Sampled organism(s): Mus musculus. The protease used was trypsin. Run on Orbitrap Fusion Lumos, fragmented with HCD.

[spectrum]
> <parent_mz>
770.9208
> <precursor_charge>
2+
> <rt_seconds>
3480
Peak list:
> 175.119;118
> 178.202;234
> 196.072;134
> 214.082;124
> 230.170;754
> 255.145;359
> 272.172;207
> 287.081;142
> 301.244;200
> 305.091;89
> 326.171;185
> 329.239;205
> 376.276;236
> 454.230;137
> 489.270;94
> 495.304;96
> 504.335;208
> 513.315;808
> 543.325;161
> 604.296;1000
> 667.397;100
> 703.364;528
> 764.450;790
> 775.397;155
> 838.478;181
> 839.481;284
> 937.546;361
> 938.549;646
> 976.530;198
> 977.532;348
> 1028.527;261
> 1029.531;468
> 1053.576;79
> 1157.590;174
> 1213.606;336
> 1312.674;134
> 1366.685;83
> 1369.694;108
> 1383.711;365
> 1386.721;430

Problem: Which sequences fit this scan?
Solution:
1) [TMT6plex]-VC[Carbamidomethyl]DVPLDQLPR - secure, 99%

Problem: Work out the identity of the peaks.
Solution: 175.119 -> y1, 230.170 -> cleaved tag, 255.145 -> y2-NH3, 272.172 -> y2, 301.244 -> a1, 326.171 -> int(PLD), 329.239 -> b1, 454.230 -> int(PLDQ), 489.270 -> b2, 495.304 -> y4-H2O, 513.315 -> y4, 604.296 -> b3, 703.364 -> b4, 838.478 -> y7, 937.546 -> y8, 1028.527 -> b7

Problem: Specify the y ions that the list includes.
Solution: y1, y2, y4, y7 and y8.

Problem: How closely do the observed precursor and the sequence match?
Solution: Error in ppm: -0.8 (calculated m/z 770.9214).